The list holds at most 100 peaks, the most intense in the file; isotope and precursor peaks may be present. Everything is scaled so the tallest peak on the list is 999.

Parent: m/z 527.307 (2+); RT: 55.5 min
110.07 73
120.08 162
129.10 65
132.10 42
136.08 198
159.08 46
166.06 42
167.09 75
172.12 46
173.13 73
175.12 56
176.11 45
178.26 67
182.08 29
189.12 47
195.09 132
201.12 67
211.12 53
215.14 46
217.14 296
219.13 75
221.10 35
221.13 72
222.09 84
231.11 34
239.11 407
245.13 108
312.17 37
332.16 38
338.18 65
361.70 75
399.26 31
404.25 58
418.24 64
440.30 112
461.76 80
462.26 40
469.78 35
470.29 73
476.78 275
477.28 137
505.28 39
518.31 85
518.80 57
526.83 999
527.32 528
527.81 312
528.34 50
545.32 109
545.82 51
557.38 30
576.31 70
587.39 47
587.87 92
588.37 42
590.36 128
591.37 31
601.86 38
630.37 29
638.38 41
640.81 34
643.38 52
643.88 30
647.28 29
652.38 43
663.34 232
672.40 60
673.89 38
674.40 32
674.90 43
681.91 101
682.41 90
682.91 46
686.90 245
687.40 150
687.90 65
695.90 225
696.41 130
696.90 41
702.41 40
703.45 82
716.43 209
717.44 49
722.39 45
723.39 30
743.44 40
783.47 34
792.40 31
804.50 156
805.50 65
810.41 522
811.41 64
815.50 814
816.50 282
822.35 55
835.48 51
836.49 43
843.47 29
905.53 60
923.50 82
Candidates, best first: {"THVERVLSL": 0.98}
Molecular formula: C46H80N14O14; Share of listed intensity explained: 28%; Cleavages seen: 8 of 8; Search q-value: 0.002; From protein: Tyrosine-protein phosphatase non-receptor type 23 (PTPN23, Q9H3S7); Protein positions: 1328-1336; Observed mass: 1052.599 Da; Stretches of unproven order: none
Fragment assignments: {"815.50": "y7", "239.11": "b2", "816.50": "y7 iso1", "476.78": "y8^2", "716.43": "y6", "477.28": "y8^2 iso1", "518.31": "precursor-H2O^2", "461.76": "b8^2", "219.13": "y2", "361.70": "b6^2", "110.07": "imm. H", "201.12": "y2-H2O", "338.18": "b3", "418.24": "b7^2", "211.12": "a2", "835.48": "b7", "717.44": "y6 iso1", "587.39": "y5", "132.10": "y1", "462.26": "b8^2 iso1", "312.17": "b5^2", "221.10": "b2-H2O"}

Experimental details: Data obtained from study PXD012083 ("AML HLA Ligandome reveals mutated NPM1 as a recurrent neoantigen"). The sample was obtained from Homo sapiens. The sample: clinical group: acute myeloid leukemia; extract: HLA-bound peptides (immunoprecipitation). Protease digestion: not performed. Method used for fragmentation: HCD.